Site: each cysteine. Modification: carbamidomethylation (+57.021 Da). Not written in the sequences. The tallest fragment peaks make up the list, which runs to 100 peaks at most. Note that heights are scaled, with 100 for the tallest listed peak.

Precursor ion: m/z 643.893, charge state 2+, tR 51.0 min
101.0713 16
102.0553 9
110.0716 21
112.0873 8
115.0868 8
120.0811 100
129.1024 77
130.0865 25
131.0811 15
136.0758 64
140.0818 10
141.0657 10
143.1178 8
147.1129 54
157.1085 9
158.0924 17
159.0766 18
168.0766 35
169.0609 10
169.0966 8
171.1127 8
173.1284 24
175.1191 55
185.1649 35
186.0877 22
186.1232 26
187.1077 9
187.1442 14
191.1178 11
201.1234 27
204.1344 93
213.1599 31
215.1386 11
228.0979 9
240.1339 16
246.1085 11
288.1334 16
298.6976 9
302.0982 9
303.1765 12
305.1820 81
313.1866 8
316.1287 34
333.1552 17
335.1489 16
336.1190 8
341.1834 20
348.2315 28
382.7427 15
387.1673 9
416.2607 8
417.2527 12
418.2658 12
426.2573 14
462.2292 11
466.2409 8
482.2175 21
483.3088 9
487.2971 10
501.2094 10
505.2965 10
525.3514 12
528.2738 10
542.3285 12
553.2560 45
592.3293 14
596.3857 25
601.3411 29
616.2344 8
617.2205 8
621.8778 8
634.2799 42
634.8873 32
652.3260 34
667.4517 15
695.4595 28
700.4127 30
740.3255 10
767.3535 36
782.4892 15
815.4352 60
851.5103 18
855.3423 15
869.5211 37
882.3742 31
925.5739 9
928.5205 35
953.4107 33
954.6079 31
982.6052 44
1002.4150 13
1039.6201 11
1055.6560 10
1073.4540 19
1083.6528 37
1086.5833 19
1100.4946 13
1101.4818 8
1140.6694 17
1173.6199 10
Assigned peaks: 112.0873 is imm(R-NH3); 129.1024 is y1-H2O; 130.0865 is y1-NH3; 147.1129 is y1; 186.1232 is y2-H2O; 187.1077 is y2-NH3; 204.1344 is y2; 298.6976 is b6 2+; 305.1820 is y3; 348.2315 is b7 2+; 382.7427 is b8-H2O 2+; 418.2658 is y4; 426.2573 is b9-H2O 2+; 505.2965 is y5; 525.3514 is b5; 542.3285 is b11 2+; 592.3293 is y6; 596.3857 is b6; 634.8873 is parent-H2O 2+; 695.4595 is b7; 782.4892 is b8; 851.5103 is b9-H2O; 869.5211 is b9; 954.6079 is a10; 982.6052 is b10; 1055.6560 is y11-H2O; 1083.6528 is b11; 1140.6694 is b12
Suggested sequence: RGLVVAVSSLTGK
Confidence: high, 99%
Modified residues: none
Formula: C56H103N17O17
Share of listed intensity explained: 36%
Cleavages seen: 8 of 12
Species: Myxococcus xanthus
Measured neutral mass: 1285.771 Da
Stretches of unproven order: R1-V5

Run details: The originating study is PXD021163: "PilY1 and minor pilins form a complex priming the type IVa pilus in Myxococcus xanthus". This one is from Myxococcus xanthus DK 1622. Recorded for this sample: strain: DK1622 derivative. The enzyme used for digestion was trypsin. Acquired on Q Exactive.